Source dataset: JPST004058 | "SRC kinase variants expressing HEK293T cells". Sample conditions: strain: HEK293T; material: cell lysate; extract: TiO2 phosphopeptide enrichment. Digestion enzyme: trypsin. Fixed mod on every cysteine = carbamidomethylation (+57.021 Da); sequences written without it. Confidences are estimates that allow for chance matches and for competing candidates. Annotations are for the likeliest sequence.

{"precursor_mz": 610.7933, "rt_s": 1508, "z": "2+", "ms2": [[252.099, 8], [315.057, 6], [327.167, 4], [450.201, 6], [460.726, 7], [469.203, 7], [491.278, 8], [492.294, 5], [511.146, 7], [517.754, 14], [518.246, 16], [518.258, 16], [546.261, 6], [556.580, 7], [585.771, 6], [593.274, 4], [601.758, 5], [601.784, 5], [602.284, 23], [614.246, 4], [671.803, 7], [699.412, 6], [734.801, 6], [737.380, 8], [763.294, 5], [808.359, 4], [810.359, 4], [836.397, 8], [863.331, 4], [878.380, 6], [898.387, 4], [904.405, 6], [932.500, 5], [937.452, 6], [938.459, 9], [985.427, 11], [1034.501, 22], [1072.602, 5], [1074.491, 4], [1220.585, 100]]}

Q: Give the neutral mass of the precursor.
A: Take the m/z, subtract 1.00728, multiply what remains by 2, and you get 1219.572 Da.

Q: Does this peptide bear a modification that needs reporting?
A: No modifications to list.

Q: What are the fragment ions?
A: 491.28 -> y5; 836.40 -> y8; 937.45 -> y9; 1034.50 -> y10; 517.75 -> y10++; 1074.49 -> b10; 898.39 -> b8-H2O; 985.43 -> b9-H2O; 601.78 -> precursor-H2O++; 602.28 -> precursor-NH3++; 1220.59 -> precursor; 518.26 -> y10++ isotope

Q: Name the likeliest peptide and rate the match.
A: WPTETDVSSAK, probability 99%

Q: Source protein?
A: Microtubule-associated protein 4 (MAP4, P27816), residues 322 to 332.

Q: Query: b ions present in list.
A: b10.

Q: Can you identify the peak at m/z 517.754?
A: Assignment for m/z 517.754: y10++, i.e. the last 10 residues (PTETDVSSAK), charge 2+.

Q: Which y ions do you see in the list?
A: y5, y8, y9 and y10.